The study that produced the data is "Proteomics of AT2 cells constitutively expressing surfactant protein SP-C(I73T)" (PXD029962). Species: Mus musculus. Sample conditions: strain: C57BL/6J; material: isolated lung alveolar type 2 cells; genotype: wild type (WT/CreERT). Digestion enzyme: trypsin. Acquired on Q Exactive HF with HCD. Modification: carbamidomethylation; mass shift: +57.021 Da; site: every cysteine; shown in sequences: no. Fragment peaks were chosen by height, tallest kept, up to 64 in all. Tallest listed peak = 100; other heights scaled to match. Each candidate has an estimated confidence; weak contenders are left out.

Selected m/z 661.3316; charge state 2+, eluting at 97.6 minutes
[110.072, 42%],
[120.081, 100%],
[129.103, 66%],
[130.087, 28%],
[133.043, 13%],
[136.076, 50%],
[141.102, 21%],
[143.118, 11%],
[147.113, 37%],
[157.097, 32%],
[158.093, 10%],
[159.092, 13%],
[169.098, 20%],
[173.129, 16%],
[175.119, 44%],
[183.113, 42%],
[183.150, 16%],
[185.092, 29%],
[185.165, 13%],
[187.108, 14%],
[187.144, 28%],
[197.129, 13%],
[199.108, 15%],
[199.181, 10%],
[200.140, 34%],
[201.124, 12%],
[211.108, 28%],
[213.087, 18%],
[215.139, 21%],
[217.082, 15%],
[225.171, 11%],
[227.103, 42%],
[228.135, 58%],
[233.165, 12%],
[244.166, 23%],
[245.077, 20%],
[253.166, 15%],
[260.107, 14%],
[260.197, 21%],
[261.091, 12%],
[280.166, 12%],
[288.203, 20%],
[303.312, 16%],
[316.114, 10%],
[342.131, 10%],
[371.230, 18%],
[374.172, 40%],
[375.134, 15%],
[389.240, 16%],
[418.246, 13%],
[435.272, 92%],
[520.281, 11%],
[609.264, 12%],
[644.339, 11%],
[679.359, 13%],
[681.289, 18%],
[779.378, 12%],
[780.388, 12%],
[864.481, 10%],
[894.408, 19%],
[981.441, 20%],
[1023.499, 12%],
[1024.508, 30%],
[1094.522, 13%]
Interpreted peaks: 129.103 (y1-H2O), 130.087 (y1-NH3), 147.113 (y1), 200.140 (a2), 211.108 (b2-NH3), 228.135 (b2), 260.197 (y2), 371.230 (y3-H2O), 375.134 (internal DMQ), 389.240 (y3), 520.281 (y4), 779.378 (y6), 894.408 (y7), 981.441 (y8), 1094.522 (y9)
Best hit: INLSDMQMEIK
Match probability: 0.99
Other possibilities: -
Modified residues: none
Chemical formula: C55H96N14O19S2
Calculated mass: 1320.6418 Da
Measured neutral mass: 1320.649 Da
Stretches of unproven order: I1-N2, M6-Q7